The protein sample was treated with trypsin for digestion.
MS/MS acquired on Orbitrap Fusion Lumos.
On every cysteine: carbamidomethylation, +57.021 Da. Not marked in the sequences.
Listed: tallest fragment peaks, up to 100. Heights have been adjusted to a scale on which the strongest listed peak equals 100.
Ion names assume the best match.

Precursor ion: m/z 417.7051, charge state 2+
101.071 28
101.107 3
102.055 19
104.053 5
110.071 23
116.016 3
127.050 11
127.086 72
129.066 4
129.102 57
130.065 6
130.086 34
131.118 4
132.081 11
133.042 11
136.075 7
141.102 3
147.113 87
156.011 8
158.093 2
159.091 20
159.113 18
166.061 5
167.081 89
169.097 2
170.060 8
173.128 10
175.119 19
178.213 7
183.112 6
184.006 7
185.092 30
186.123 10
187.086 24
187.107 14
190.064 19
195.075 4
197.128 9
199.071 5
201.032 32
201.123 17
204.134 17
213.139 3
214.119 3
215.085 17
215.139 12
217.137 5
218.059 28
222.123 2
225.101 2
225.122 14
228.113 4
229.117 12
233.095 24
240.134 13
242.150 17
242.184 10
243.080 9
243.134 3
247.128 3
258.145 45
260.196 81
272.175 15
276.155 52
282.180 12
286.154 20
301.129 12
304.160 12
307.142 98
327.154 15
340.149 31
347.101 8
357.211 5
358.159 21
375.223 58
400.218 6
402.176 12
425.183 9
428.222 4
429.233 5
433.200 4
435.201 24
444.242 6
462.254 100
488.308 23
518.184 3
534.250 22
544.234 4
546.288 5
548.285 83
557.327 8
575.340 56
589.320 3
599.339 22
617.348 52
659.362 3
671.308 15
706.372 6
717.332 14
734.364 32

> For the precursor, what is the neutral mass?
Applying (m/z − 1.00728) × 2 yields 833.396 Da.

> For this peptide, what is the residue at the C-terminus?
It is lysine (K).

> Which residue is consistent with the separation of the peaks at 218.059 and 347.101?
A gap of 129.042 fits glutamate (E), residue mass 129.043.

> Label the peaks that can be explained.
101.107 is imm K, 102.055 is imm E, 129.102 is y1-H2O, 130.086 is y1-NH3, 133.042 is imm C(cam), 147.113 is y1, 190.064 is a2, 218.059 is b2, 242.184 is y2-H2O, 260.196 is y2, 340.149 is internal EID-H2O, 347.101 is b3, 357.211 is y3-H2O, 358.159 is internal EID, 375.223 is y3, 488.308 is y4, 599.339 is y5-H2O, 617.348 is y5

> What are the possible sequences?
{"GCEIDLK": 0.95}

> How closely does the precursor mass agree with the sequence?
We calculate m/z 417.7049, so the error is +0.4 ppm.

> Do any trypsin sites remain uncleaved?
No, none.